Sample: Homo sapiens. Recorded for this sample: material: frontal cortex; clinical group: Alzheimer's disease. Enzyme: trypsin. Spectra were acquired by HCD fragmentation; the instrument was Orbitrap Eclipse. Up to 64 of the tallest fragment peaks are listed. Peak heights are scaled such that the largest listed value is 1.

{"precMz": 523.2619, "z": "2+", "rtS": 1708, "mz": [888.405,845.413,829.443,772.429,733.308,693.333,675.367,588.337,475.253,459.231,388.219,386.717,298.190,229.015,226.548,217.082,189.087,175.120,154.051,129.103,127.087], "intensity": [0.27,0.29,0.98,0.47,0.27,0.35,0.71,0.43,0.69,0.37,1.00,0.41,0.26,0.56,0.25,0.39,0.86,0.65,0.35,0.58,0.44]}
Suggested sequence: SEGPSLSPSGK
Certainty: 99%
Molecular formula: C43H72N12O18
Monoisotopic mass: 1044.5088 Da
Precursor mass error: +0.5 ppm
Share of listed intensity explained: 62%
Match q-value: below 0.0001
Protein: Uncharacterized protein C17orf100 (C17orf100, A8MU93)
Protein positions: 48-58
Residues the ladder does not order: S1-E2, P8-K11
Peak identities: 388.219: y4, 829.443: y9, 189.087: a2, 675.367: y7, 475.253: y5, 129.103: y1-H2O, 772.429: y8, 588.337: y6, 386.717: y8^2, 217.082: b2